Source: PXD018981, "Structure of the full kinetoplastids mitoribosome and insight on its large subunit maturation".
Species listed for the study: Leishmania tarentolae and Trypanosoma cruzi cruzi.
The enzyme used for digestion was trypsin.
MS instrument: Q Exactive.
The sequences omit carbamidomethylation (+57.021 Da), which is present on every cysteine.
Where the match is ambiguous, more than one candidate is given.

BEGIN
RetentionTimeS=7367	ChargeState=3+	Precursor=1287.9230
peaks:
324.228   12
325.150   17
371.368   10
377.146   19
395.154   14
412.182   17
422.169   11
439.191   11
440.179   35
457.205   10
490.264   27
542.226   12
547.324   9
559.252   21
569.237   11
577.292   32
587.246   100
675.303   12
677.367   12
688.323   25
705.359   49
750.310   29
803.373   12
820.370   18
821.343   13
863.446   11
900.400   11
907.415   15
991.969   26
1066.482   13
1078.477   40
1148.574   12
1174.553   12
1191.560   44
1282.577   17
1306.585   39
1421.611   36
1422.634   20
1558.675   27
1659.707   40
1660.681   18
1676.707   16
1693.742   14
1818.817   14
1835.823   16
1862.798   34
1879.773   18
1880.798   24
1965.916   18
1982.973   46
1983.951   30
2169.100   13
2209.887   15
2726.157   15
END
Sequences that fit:
  QVDNFYANNQYQHAWPLLTHDDLGNSDQSNQTK (0.90)
Modified residues: none | Theoretical neutral mass: 3860.7415 Da | Precursor mass error: +1.5 ppm | Bond coverage: 14 of 32 | From protein: Uncharacterized protein (LtaPh_2409100, A0A640KI98) | Residues: 52-84 | Precursor neutral mass: 3860.747 Da | Order taken from the database: Q1-N4, F5-A14, P16-L18, G24-N25, N30-K33
What each peak is: 490.264 = y4, 577.292 = y5, 705.359 = y6, 820.370 = y7, 907.415 = y8, 1078.477 = y10, 1191.560 = y11, 1306.585 = y12, 1421.611 = y13, 1558.675 = y14, 1659.707 = y15, 1982.973 = y18, 991.969 = y18^2+, 457.205 = b4, 1693.742 = b14, 688.323 = y6-NH3, 1174.553 = y11-NH3, 1965.916 = y18-NH3, 325.150 = b3-H2O, 439.191 = b4-H2O, 440.179 = b4-NH3, 587.246 = b5-NH3, 750.310 = b6-NH3, 821.343 = b7-NH3, 1676.707 = b14-NH3, 1862.798 = b15-NH3, 324.228 = int PLL, 377.146 = int DNF